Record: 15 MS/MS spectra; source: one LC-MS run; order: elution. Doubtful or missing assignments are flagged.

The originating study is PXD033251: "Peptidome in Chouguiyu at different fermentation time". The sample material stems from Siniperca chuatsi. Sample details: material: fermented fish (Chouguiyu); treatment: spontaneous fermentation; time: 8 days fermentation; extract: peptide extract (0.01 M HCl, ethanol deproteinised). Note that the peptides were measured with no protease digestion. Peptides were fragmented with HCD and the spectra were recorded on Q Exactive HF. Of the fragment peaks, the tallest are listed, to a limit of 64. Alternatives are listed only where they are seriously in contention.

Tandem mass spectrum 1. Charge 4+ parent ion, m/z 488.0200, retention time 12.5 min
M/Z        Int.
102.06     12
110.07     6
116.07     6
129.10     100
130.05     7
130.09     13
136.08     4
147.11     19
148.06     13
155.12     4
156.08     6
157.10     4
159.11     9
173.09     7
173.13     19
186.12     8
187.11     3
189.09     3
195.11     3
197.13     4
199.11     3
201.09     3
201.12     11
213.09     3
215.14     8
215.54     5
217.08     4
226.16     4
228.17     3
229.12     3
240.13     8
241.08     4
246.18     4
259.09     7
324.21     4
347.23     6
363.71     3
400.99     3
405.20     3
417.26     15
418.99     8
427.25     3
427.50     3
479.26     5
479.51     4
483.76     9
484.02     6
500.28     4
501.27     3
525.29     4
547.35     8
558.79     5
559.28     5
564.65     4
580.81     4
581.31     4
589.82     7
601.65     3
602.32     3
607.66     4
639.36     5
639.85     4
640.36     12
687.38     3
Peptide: KEGGKATVETDTGKTVTVK (near certain)
Elemental formula: C82H145N23O31
Ion assignments: 102.06 [imm. E], 129.10 [y1-H2O], 130.09 [y1-NH3], 147.11 [y1], 215.14 [y4-NH3++], 228.17 [y2-H2O], 240.13 [b2-H2O], 246.18 [y2], 347.23 [y3], 417.26 [y8++], 483.76 [precursor-NH3++++], 484.02 [precursor-NH3++++ iso1], 500.28 [b5], 501.27 [b10++], 525.29 [y10++], 547.35 [y5], 558.79 [b11++], 564.65 [y17+++], 580.81 [y11-H2O++], 581.31 [y11-NH3++], 589.82 [y11++], 601.65 [b18+++], 607.66 [y18+++], 639.36 [y12++]

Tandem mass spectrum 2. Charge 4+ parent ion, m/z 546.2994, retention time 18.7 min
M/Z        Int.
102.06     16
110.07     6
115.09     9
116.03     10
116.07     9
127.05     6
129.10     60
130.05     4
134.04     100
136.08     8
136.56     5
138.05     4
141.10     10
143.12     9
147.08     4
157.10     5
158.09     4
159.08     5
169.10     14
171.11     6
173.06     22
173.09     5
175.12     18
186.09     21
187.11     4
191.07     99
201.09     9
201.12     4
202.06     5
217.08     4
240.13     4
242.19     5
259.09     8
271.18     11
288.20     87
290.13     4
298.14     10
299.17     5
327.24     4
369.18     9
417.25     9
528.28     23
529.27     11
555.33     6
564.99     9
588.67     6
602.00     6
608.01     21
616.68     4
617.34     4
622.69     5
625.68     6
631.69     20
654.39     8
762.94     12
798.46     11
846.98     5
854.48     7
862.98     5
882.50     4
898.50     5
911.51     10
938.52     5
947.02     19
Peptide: ANLKQVKKEVKEEPAEAVGD (near certain)
Elemental formula: C94H160N26O33
Ion assignments: 102.06 [imm. E], 116.03 [y1-H2O], 129.10 [internal VG-CO], 134.04 [y1], 141.10 [internal PA-CO], 143.12 [internal AV-CO], 157.10 [internal VG], 158.09 [a2], 169.10 [internal PA], 171.11 [internal AV], 173.06 [y2-H2O], 173.09 [internal AE-CO], 186.09 [b2], 191.07 [y2], 201.09 [internal AE], 242.19 [internal LK], 259.09 [internal EE], 271.18 [a3], 290.13 [y3], 298.14 [internal EPA], 299.17 [b3], 369.18 [internal PAEA], 555.33 [b5], 564.99 [b15+++], 608.01 [b16+++], 631.69 [b17+++], 654.39 [b6], 762.94 [b13++], 846.98 [b15++], 911.51 [b16++], 938.52 [b17-NH3++], 947.02 [b17++]

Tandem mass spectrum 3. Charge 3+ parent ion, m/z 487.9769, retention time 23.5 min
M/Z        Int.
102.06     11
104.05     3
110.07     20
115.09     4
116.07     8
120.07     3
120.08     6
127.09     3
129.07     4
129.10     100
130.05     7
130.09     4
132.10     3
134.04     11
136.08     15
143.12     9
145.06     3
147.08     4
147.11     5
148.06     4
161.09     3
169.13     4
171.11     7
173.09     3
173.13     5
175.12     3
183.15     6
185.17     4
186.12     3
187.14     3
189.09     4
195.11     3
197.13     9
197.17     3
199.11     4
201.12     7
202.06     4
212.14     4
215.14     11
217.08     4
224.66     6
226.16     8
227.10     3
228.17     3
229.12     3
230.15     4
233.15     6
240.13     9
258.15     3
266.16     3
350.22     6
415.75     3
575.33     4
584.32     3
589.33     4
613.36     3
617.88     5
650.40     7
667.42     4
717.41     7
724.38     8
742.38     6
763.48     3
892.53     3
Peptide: KVLTKEIYAKLR (very likely)
Elemental formula: C68H120N18O17
Ion assignments: 102.06 [imm. E], 136.08 [imm. Y], 175.12 [y1], 228.17 [b2], 350.22 [b6++], 617.88 [y10++], 650.40 [y5], 667.42 [y11++], 763.48 [y6], 892.53 [y7]

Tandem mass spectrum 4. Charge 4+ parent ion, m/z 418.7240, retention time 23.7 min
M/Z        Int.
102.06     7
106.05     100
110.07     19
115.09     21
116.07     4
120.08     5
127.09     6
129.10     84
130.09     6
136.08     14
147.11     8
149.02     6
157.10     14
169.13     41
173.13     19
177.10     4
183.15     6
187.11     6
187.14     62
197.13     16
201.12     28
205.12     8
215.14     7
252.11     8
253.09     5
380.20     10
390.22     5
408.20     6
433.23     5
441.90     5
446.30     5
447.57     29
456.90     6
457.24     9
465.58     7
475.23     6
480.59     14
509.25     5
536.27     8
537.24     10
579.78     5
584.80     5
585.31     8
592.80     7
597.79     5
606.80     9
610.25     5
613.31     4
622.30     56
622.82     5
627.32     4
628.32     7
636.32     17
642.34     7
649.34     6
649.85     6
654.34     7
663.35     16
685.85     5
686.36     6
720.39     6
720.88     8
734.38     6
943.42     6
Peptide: GVNHEKYDKSLPVVS (near certain)
Elemental formula: C74H118N20O24
Ion assignments: 102.06 [imm. E], 106.05 [y1], 110.07 [imm. H], 129.10 [a2], 136.08 [imm. Y], 157.10 [b2], 187.11 [y2-H2O], 205.12 [y2], 380.20 [a4], 408.20 [b4], 456.90 [b12+++], 457.24 [b12+++ iso1], 536.27 [b9++], 537.24 [b5], 579.78 [b10++], 627.32 [b11-H2O++], 636.32 [b11++], 734.38 [b13++], 943.42 [b8]

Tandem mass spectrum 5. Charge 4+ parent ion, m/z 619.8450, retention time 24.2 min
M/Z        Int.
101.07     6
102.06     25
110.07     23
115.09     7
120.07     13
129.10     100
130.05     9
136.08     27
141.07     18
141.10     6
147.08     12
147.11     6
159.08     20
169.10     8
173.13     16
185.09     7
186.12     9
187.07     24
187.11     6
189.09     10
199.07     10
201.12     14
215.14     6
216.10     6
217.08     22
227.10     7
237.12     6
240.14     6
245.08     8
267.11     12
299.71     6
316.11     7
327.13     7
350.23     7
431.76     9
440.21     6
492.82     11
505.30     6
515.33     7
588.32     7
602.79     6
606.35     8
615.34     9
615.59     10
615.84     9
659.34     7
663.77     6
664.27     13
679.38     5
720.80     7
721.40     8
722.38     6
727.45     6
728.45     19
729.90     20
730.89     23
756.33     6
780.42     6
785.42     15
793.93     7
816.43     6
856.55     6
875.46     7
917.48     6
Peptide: RVKELTYQTEEDKKNVVRLQ (very likely)
Elemental formula: C107H182N32O35
Ion assignments: 101.07 [imm. Q], 102.06 [imm. E], 130.05 [y1-NH3], 136.08 [imm. Y], 147.08 [y1], 492.82 [y8++], 515.33 [y4], 606.35 [y10-NH3++], 615.34 [precursor-H2O++++], 615.59 [precursor-NH3++++], 615.84 [b10-H2O++], 679.38 [y11++], 721.40 [y12-NH3++], 727.45 [b6], 728.45 [y6], 729.90 [y12++], 785.42 [y13-NH3++], 793.93 [y13++], 856.55 [y7], 875.46 [y14++], 917.48 [y15-NH3++]

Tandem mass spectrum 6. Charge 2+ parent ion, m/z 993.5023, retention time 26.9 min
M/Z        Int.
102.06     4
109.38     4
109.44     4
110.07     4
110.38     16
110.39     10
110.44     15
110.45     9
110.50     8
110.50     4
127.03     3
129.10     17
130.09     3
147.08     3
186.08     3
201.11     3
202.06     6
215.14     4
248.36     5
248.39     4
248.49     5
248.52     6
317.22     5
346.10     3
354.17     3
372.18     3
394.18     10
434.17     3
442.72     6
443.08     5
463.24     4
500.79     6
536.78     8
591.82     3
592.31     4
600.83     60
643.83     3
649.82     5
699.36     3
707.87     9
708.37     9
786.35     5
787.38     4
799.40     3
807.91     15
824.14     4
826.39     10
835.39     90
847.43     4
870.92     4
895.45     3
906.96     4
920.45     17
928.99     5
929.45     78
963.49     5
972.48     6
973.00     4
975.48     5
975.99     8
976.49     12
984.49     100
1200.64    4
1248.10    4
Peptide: ELEAEVDAEQRRGADAVK (very likely)
Elemental formula: C81H136N26O32
Ion assignments: 102.06 [a1], 129.10 [y1-H2O], 130.09 [y1-NH3], 215.14 [a2], 317.22 [y3], 354.17 [b3-H2O], 372.18 [b3], 500.79 [y9++], 591.82 [y11-H2O++], 592.31 [y11-NH3++], 600.83 [y11++], 649.82 [y12-NH3++], 699.36 [y13-NH3++], 707.87 [y13++], 708.37 [y13++ iso1], 786.35 [b7], 799.40 [y15-NH3++], 807.91 [y15++], 826.39 [b15-H2O++], 835.39 [b15++], 870.92 [b16++], 920.45 [b17++], 928.99 [y17++], 984.49 [precursor-H2O++], 1200.64 [y11]

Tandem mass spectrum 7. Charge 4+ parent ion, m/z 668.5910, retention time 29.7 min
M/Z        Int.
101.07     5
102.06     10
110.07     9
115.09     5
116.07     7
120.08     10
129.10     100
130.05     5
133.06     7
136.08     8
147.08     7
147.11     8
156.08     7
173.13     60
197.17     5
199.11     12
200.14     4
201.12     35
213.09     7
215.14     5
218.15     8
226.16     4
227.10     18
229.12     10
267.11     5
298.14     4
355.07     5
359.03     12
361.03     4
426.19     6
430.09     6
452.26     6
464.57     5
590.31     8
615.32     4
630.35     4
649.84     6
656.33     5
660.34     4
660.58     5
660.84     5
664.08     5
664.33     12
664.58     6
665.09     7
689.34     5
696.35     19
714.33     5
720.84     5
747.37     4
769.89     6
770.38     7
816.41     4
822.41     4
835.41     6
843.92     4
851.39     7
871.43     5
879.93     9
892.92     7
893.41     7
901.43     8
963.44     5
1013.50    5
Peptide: KLNYKVEEEFPDLSKHNNHMAK (very likely)
Elemental formula: C118H183N33O36S
Ion assignments: 102.06 [imm. E], 110.07 [imm. H], 120.08 [imm. F], 129.10 [y1-H2O], 136.08 [imm. Y], 147.11 [y1], 200.14 [y2-H2O], 201.12 [y2-NH3], 218.15 [y2], 464.57 [y12+++], 590.31 [y10++], 664.08 [precursor-H2O++++], 664.33 [precursor-NH3++++], 664.58 [precursor-NH3++++ iso1], 696.35 [y12++], 714.33 [y6], 769.89 [y13++], 770.38 [y13++ iso1], 851.39 [y7], 963.44 [y16++]

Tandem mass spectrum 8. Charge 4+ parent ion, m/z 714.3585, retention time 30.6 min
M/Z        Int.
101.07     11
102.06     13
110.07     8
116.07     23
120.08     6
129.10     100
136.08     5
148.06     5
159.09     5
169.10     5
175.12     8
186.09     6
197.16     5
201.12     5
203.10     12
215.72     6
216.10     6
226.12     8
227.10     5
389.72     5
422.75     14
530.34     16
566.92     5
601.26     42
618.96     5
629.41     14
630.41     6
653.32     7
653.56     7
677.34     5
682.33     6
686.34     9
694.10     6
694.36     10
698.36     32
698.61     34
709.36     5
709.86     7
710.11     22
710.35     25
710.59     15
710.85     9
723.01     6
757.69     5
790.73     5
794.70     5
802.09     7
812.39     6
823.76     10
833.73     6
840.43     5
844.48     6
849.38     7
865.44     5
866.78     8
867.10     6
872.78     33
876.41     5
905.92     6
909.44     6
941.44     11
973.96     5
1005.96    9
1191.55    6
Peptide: KVQHEM(+15.99)EEAQERADIAESQVNKLR (very likely)
Elemental formula: C117H196N38O43S
Ion assignments: 101.07 [imm. Q], 102.06 [imm. E], 110.07 [imm. H], 175.12 [y1], 422.75 [y7++], 530.34 [y4], 629.41 [y5], 682.33 [y23++++], 698.36 [precursor-CH4SO++++], 698.61 [precursor-CH4SO++++ iso1], 709.86 [precursor-H2O++++], 710.11 [precursor-NH3++++], 710.35 [precursor-NH3++++ iso1], 833.73 [y21+++], 844.48 [y7], 849.38 [b14++], 876.41 [y22+++], 905.92 [b15++], 909.44 [y23+++], 941.44 [b16++], 1005.96 [b17++]

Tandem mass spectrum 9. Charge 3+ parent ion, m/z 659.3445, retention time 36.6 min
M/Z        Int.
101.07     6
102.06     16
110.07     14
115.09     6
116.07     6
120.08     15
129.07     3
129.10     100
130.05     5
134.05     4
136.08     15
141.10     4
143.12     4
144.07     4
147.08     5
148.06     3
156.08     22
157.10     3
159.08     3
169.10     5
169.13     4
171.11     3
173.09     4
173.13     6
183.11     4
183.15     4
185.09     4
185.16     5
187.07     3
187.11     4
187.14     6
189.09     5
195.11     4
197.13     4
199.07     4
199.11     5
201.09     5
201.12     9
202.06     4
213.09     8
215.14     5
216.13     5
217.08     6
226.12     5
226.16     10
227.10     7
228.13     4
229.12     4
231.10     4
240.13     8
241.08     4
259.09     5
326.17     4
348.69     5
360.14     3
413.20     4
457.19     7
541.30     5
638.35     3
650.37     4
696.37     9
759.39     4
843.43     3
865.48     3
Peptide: KLNYKVEEEFPDLSKH (toss-up)
Ion assignments: 102.06 [imm. E], 110.07 [imm. H], 120.08 [imm. F], 136.08 [imm. Y], 156.08 [y1], 348.69 [y6++], 696.37 [y6], 843.43 [y7]

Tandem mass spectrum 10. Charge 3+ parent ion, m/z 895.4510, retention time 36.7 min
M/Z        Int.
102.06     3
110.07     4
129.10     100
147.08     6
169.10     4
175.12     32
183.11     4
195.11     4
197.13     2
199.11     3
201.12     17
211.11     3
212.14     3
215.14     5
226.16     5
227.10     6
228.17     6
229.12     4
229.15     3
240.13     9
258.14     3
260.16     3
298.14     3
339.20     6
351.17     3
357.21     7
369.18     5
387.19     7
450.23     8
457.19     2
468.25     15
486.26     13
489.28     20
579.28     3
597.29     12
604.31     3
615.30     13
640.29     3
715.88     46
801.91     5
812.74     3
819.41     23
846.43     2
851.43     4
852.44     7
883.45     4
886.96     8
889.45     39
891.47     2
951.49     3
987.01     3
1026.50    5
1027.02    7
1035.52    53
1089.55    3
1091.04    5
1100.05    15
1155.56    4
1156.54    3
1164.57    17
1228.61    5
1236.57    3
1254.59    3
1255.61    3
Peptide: EVKEEPAEAVGDWRKNIEDKADR (near certain)
Elemental formula: C114H182N34O41
Ion assignments: 102.06 [a1], 169.10 [internal PA], 175.12 [y1], 199.11 [internal EP-CO], 201.12 [a2], 211.11 [b2-H2O], 227.10 [internal EP], 228.17 [internal VK], 229.12 [b2], 240.13 [internal KE-H2O], 258.14 [internal KE], 298.14 [internal EPA], 339.20 [b3-H2O], 357.21 [b3], 369.18 [internal PAEA], 387.19 [internal KEE], 468.25 [b4-H2O], 486.26 [b4], 489.28 [y4], 597.29 [b5-H2O], 604.31 [y5], 615.30 [b5], 715.88 [y11++], 801.91 [y13++], 819.41 [y21+++], 846.43 [y7], 851.43 [y14++], 852.44 [y22+++], 886.96 [y15++], 889.45 [precursor-H2O+++], 951.49 [y16++], 987.01 [y17++], 1027.02 [y18-NH3++], 1035.52 [y18++], 1091.04 [y19-H2O++], 1100.05 [y19++], 1155.56 [y20-H2O++], 1164.57 [y20++], 1228.61 [y21++], 1236.57 [b12-H2O], 1254.59 [b12], 1255.61 [b22++]

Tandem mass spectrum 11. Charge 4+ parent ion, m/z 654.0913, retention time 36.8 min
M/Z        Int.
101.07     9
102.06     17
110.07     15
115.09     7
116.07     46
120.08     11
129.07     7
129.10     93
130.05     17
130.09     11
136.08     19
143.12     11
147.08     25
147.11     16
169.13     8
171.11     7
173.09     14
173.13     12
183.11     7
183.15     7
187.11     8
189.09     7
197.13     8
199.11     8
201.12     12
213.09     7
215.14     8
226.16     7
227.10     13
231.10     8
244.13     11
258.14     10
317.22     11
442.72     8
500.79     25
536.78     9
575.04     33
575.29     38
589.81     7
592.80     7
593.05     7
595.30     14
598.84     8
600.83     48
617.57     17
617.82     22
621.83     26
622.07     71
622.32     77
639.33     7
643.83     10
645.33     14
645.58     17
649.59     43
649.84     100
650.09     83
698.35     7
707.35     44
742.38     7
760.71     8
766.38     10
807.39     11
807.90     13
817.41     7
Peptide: ESRVRELEAEVDAEQRRGADAVK (very likely)
Elemental formula: C106H181N37O40
Ion assignments: 101.07 [imm. Q], 102.06 [a1], 129.10 [y1-H2O], 130.09 [y1-NH3], 147.11 [y1], 189.09 [a2], 317.22 [y3], 500.79 [y9++], 600.83 [y11++], 621.83 [y22++++], 649.59 [precursor-H2O++++], 649.84 [b11++], 698.35 [b12-H2O++], 707.35 [b12++], 766.38 [b20+++], 807.39 [b14++]

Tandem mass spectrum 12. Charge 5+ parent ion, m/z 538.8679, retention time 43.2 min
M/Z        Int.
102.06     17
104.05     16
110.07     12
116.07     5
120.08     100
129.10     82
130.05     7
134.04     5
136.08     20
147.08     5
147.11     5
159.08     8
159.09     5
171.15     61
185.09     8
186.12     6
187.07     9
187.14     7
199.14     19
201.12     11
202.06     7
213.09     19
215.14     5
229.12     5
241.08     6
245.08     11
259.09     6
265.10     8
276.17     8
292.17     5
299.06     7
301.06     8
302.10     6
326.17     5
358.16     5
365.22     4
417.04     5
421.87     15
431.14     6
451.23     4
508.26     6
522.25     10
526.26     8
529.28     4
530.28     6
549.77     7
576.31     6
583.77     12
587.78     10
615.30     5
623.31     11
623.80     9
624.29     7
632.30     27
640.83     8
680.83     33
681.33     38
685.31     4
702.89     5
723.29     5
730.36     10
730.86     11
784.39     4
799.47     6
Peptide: FKLNYKVEEEFPDLSKHNNHMA (very likely)
Elemental formula: C121H180N32O36S
Ion assignments: 102.06 [imm. E], 104.05 [imm. M], 110.07 [imm. H], 120.08 [imm. F], 136.08 [imm. Y], 186.12 [b3-H2O++], 276.17 [b2], 326.17 [internal PDL], 358.16 [y3], 421.87 [y11+++], 526.26 [y9++], 576.31 [b9++], 583.77 [y10++], 632.30 [y11++], 640.83 [b10++], 723.29 [y6]

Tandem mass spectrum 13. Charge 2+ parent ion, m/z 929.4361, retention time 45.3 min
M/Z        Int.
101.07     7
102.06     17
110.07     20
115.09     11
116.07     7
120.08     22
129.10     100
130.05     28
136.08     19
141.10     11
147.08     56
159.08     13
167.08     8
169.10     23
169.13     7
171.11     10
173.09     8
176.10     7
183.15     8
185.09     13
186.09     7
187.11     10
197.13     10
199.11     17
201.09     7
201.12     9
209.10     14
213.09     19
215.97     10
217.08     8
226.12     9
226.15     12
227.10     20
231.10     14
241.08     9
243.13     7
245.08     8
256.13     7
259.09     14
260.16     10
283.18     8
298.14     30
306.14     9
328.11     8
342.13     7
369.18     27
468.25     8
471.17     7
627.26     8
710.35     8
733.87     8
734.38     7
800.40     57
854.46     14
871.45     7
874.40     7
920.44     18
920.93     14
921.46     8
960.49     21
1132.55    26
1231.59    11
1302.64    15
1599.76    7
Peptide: EEPAEAVGDWRKNIED (very likely)
Elemental formula: C79H120N22O30
Ion assignments: 102.06 [a1], 231.10 [a2], 241.08 [b2-H2O], 245.08 [y2-H2O], 259.09 [b2], 298.14 [internal EPA], 369.18 [internal PAEA], 468.25 [internal PAEAV], 627.26 [b6], 800.40 [y14++], 920.44 [precursor-H2O++], 920.93 [precursor-NH3++], 960.49 [y7], 1132.55 [y9], 1231.59 [y10], 1302.64 [y11], 1599.76 [y14]

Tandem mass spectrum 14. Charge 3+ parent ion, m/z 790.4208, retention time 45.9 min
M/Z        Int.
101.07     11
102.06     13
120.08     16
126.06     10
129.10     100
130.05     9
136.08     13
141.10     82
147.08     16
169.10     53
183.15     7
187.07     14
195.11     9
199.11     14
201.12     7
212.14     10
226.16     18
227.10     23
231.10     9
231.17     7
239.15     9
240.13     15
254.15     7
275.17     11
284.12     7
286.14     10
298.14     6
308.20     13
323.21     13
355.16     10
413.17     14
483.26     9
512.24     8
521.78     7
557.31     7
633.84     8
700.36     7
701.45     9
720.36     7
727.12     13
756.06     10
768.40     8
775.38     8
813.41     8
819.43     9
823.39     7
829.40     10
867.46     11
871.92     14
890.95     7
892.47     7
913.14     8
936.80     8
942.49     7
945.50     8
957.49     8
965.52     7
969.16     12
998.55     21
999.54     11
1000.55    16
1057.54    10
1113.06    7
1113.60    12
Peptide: KQADSVAELGEQIDNLQRVKQ (very likely)
Elemental formula: C99H169N31O36
Ion assignments: 101.07 [imm. Q], 102.06 [imm. E], 120.08 [b2-H2O++], 130.05 [y1-NH3], 147.08 [y1], 239.15 [b2-H2O], 240.13 [b2-NH3], 275.17 [y2], 700.36 [b7], 829.40 [b8], 942.49 [b9], 1000.55 [y8]

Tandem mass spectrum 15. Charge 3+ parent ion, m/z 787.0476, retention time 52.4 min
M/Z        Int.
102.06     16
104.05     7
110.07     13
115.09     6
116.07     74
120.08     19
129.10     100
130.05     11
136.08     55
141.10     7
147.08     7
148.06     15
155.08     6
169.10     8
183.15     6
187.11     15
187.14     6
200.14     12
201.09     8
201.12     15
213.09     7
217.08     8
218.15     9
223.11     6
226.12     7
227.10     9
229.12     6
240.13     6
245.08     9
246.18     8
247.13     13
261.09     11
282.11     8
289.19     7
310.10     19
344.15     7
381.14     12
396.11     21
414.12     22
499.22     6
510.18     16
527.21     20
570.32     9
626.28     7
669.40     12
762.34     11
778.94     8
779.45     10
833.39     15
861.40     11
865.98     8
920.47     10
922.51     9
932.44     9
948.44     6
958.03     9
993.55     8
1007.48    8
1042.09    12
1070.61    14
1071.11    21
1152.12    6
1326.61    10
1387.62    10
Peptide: KSEYKMEIDDLSSNMEAVAKA (toss-up)
Ion assignments: 102.06 [imm. E], 104.05 [imm. M], 136.08 [imm. Y], 200.14 [y2-H2O], 201.12 [y2-NH3], 218.15 [y2], 289.19 [y3], 570.32 [y6-H2O], 920.47 [y9], 1007.48 [y10]